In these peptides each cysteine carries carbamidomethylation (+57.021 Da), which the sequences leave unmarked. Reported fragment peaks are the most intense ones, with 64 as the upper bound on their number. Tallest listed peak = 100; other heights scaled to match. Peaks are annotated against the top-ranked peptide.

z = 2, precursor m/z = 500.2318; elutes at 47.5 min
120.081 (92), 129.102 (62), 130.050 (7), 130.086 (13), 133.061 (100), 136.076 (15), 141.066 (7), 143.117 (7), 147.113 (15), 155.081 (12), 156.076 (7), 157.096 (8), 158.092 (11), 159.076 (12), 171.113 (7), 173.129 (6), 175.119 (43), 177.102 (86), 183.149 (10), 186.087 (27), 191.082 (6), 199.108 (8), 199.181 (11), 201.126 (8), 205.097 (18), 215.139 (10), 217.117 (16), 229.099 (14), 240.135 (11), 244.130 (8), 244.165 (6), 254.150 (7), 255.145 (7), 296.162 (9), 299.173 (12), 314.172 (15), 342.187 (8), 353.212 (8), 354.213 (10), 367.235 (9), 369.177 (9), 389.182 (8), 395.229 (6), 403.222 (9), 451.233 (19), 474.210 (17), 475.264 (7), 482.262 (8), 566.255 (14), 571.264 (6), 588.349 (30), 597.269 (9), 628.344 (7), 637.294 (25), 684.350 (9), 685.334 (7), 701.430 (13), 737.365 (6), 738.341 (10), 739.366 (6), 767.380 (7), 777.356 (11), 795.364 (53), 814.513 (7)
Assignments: imm F (120.08), y1-NH3 (158.09), y1 (175.12), a2 (177.10), b2 (205.10), y7-H2O²⁺ (389.18), y3 (451.23), y4 (566.26), y5 (637.29), y6 (738.34), y7-H2O (777.36), y7 (795.36)
Leading candidate: GFGTADFER [confident, 99%]
PTMs: none; Molecular formula: C44H62N12O15; Monoisotopic mass: 998.4458 Da; Bonds covered: 6 of 8; Observed mass: 998.449 Da; Order not shown by the fragments: G1-F2, F7-E8

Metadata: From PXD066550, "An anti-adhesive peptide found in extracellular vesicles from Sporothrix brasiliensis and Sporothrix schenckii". The sample comes from Sporothrix sp. Proteins were digested with trypsin. Which instrument and fragmentation? Orbitrap Exploris 480 and HCD.